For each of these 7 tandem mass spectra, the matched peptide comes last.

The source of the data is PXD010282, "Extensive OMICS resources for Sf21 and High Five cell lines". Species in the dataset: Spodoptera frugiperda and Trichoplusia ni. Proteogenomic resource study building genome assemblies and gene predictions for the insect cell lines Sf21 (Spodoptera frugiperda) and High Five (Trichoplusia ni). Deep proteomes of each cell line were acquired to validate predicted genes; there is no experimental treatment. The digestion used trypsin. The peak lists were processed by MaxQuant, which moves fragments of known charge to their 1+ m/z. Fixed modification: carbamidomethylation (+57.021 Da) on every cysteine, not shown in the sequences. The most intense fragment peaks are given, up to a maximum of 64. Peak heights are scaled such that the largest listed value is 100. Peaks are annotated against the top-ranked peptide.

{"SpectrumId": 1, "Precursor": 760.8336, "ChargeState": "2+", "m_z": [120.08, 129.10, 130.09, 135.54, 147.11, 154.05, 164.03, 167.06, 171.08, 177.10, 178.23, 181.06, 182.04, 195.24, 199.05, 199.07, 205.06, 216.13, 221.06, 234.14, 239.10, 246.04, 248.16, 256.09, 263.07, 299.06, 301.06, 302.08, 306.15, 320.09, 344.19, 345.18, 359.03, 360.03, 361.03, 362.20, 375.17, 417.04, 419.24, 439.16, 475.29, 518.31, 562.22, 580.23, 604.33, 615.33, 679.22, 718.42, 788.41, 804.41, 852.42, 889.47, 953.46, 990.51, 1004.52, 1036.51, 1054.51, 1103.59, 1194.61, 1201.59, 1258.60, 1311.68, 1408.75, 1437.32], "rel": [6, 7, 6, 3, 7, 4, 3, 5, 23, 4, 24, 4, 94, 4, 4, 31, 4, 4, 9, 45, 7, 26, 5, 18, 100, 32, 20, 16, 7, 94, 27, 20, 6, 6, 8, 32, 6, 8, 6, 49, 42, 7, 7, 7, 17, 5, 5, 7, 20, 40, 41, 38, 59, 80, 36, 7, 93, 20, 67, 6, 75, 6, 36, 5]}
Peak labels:
- 147.11: y_1 +K
- 234.14: y_2 +S
- 362.20: y_3 +Q
- 475.29: y_4 +I
- 604.33: y_5 +E
- 852.42: y_7 +M[Oxidation]T
- 953.46: y_8 +T
- 1054.51: y_9 +T
- 1201.59: y_10 +F
- 1258.60: y_11 +G
- 263.07: b_2 +DM[Oxidation]
- 320.09: b_3 +G
- 129.10: y_1-H2O
- 130.09: y_1-NH3
- 216.13: y_2-H2O
- 344.19: y_3-H2O
- 345.18: y_3-NH3
- 788.41: y_7-CH4SO
- 889.47: y_8-CH4SO
- 990.51: y_9-CH4SO
- 1036.51: y_9-H2O
- 1194.61: y_11-CH4SO
- 199.07: b_2-CH4SO
- 256.09: b_3-CH4SO
- 302.08: b_3-H2O
- 205.06: int M[Oxidation]G
- 120.08: imm F
Peptide call: DM[Oxidation]GFTTM[Oxidation]TEIQSK
Estimated probability: 99%

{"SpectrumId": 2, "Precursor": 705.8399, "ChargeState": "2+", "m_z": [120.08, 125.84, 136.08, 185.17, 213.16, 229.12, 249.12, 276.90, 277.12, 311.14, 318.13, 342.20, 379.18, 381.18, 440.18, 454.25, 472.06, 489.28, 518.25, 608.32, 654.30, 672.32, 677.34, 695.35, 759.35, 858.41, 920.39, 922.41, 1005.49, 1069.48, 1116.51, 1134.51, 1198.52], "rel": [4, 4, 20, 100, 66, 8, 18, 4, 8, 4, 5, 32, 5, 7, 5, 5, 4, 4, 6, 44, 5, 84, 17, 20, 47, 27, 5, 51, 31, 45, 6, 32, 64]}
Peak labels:
- 381.18: y_3 +SM[Oxidation]K
- 518.25: y_4 +H
- 672.32: y_6 +PG
- 759.35: y_7 +S
- 922.41: y_8 +Y
- 1069.48: y_9 +F
- 1198.52: y_10 +E
- 213.16: b_2 +LV
- 342.20: b_3 +E
- 489.28: b_4 +F
- 277.12: y_2-NH3
- 608.32: y_6-CH4SO
- 654.30: y_6-H2O
- 695.35: y_7-CH4SO
- 858.41: y_8-CH4SO
- 1005.49: y_9-CH4SO
- 185.17: a_2
- 229.12: int VE
- 311.14: int FY
- 379.18: int SPGH
- 440.18: int EFY
- 120.08: imm F
- 136.08: imm Y
Peptide call: LVEFYSPGHSM[Oxidation]K
Estimated probability: 99%

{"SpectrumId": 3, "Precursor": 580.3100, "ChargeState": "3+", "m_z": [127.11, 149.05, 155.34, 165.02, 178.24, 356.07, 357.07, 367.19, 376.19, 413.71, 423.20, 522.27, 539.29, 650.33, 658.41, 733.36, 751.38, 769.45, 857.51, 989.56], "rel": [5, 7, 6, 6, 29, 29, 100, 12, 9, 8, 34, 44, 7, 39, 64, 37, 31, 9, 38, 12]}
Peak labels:
- 658.41: y_6
- 857.51: y_8 +AQ
- 423.20: b_4
- 522.27: b_5 +V
- 650.33: b_6 +Q
- 751.38: b_7 +T
- 376.19: b_7²⁺
- 769.45: y_7-NH3
- 733.36: b_7-H2O
- 367.19: b_7-H2O²⁺
Peptide call: HADVVQTMAQGVLELK
Estimated probability: 90%

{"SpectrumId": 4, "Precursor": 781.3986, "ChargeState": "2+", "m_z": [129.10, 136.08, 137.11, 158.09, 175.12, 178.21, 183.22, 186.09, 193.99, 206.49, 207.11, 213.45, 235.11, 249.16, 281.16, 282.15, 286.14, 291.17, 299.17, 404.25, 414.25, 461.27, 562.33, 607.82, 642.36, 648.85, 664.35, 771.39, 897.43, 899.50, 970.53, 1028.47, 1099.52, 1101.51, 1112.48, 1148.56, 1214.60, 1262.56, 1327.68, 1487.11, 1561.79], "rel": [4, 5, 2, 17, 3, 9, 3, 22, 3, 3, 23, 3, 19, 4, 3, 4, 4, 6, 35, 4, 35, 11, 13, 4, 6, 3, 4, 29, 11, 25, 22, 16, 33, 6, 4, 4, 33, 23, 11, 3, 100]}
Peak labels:
- 175.12: y_1 +R
- 414.25: y_4 +APA
- 642.36: y_6 +LD
- 771.39: y_7 +E
- 899.50: y_8 +K
- 970.53: y_9 +A
- 1214.60: y_11 +DE
- 1327.68: y_12 +L
- 664.35: y_12²⁺
- 235.11: b_2 +SF
- 1148.56: b_10
- 158.09: y_1-NH3
- 207.11: a_2
- 1561.79: precursor
Peptide call: SFLDEAKELDAPAR
Estimated probability: 99%

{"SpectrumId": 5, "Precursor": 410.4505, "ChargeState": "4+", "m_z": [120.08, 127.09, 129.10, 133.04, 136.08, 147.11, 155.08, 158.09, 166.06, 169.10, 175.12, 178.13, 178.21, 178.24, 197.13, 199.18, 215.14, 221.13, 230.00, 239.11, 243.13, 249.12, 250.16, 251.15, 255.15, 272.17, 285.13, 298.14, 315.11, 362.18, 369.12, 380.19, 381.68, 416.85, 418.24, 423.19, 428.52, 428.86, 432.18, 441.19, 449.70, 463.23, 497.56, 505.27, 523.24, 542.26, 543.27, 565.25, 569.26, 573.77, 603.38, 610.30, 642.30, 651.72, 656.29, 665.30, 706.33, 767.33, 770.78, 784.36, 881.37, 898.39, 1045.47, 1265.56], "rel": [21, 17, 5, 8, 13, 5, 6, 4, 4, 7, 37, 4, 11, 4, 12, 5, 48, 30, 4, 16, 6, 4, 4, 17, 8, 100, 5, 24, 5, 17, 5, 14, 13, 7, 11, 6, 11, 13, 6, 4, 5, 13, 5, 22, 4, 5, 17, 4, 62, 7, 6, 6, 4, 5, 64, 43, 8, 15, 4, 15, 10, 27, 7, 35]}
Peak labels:
- 175.12: y_1 +R
- 272.17: y_2 +P
- 569.26: y_4 +CH
- 285.13: y_4²⁺
- 656.29: y_5 +S
- 784.36: y_6 +Q
- 898.39: y_7 +N
- 449.70: y_7²⁺
- 1045.47: y_8 +F
- 523.24: y_8²⁺
- 428.52: y_10³⁺ +HT
- 243.13: b_2 +LE
- 158.09: y_1-NH3
- 255.15: y_2-NH3
- 767.33: y_6-NH3
- 881.37: y_7-NH3
- 441.19: y_7-NH3²⁺
- 565.25: y_9-NH3²⁺
- 1265.56: y_10-H2O
- 215.14: a_2
- 221.13: int TF-CO
- 239.11: int HT
- 249.12: int TF
- 251.15: int IH
- 362.18: int EIH-H2O
- 380.19: int EIH
- 120.08: imm F
- 133.04: imm C(cam)
Peptide call: LEIHTFNQSCHPR
Estimated probability: 99%

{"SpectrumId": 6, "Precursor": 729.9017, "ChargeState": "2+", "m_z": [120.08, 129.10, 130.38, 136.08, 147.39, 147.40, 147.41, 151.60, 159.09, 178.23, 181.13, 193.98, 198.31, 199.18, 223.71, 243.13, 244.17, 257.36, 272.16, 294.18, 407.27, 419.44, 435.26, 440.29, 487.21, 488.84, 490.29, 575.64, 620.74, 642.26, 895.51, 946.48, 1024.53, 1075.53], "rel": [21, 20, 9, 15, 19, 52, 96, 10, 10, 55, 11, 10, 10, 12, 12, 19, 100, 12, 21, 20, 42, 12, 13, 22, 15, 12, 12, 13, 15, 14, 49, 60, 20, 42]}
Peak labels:
- 244.17: y_2 +PK
- 440.29: y_4 +PV
- 895.51: y_8
- 1024.53: y_9 +E
- 435.26: b_4
- 129.10: y_1-H2O
- 294.18: a_3
- 407.27: a_4
Peptide call: [Gln->pyro-Glu]-QPLLENNINPVPK
Estimated probability: 90%

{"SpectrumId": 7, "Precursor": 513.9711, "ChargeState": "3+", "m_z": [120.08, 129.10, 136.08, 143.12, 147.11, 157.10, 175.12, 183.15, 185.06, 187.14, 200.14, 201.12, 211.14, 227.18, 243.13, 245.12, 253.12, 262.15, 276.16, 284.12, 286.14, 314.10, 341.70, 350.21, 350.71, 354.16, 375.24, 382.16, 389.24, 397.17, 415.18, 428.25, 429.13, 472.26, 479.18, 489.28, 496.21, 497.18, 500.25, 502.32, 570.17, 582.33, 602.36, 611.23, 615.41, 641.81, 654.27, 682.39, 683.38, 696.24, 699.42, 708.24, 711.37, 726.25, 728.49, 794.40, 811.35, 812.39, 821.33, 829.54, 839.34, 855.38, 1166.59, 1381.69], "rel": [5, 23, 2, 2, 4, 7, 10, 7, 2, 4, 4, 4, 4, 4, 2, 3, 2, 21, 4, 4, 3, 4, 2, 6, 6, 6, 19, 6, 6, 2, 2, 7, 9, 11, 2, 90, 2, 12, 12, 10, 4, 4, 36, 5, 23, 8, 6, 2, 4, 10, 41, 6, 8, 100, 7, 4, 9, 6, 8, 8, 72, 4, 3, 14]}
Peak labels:
- 147.11: y_1 +K
- 276.16: y_2 +E
- 389.24: y_3 +L
- 502.32: y_4 +L
- 615.41: y_5 +L
- 728.49: y_6 +I
- 829.54: y_7 +T
- 428.25: b_4
- 582.33: b_6 +PG
- 711.37: b_7 +E
- 129.10: y_1-H2O
- 211.14: b_2-NH3
- 794.40: b_8-H2O
Peptide call: KVAEPGETILLLEK
Estimated probability: 90%